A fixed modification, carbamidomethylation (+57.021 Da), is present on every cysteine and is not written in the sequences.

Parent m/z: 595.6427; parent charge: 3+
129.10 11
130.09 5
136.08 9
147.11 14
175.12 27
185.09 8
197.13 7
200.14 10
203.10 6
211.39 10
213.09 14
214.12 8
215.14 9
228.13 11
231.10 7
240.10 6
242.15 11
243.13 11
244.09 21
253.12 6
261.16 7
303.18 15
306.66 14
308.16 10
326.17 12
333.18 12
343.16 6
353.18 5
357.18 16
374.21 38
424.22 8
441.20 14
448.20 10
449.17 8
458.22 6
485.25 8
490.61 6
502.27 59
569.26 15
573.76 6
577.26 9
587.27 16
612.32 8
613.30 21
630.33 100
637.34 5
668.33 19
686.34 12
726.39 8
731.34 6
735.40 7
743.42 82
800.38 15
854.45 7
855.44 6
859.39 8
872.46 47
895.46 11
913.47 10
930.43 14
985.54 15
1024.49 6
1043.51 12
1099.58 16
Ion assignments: 175.12 [y1], 197.13 [int TI-H2O], 200.14 [int QV-CO], 203.10 [a2], 213.09 [b2-H2O], 214.12 [int VN], 215.14 [int TI], 228.13 [int QV], 231.10 [b2], 242.15 [int IQ], 243.13 [int LE], 244.09 [int DQ], 303.18 [y2], 326.17 [b3-H2O], 343.16 [int DQV], 357.18 [int IDQ], 374.21 [y3], 441.20 [b4-H2O], 458.22 [int TIDQ], 485.25 [y4-NH3], 502.27 [y4], 569.26 [b5-H2O], 587.27 [b5], 613.30 [y5-NH3], 630.33 [y5], 668.33 [b6-H2O], 686.34 [b6], 726.39 [y6-NH3], 743.42 [y6], 800.38 [b7], 854.45 [y7-H2O], 855.44 [y7-NH3], 872.46 [y7], 895.46 [b8-H2O], 913.47 [b8], 985.54 [y8], 1024.49 [b9-H2O], 1099.58 [y9]
Best candidate: ETIDQVNLEIQQAQR - high
Mods: none; Chemical formula: C74H125N23O28; Theoretical neutral mass: 1783.9064 Da; Mass error: -0.1 ppm; Share of listed intensity explained: 76%; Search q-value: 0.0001; Source protein: Chaperone protein ClpB 2 (clpB2, P74361); Protein's organism: Synechocystis sp.; Order taken from the database: E1-T2, I3-Q5

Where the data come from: The biological source of the sample is Synechocystis sp. PCC 6803 substr. GT-I. Sample details: strain: PCC 6803 substrain GT-I; material: cells; medium: BG-11; setting: turbidostat photobioreactor, artificial day-night light regime, 7% CO2. enzyme=trypsin. Acquisition details: instrument Q Exactive HF, fragmentation HCD.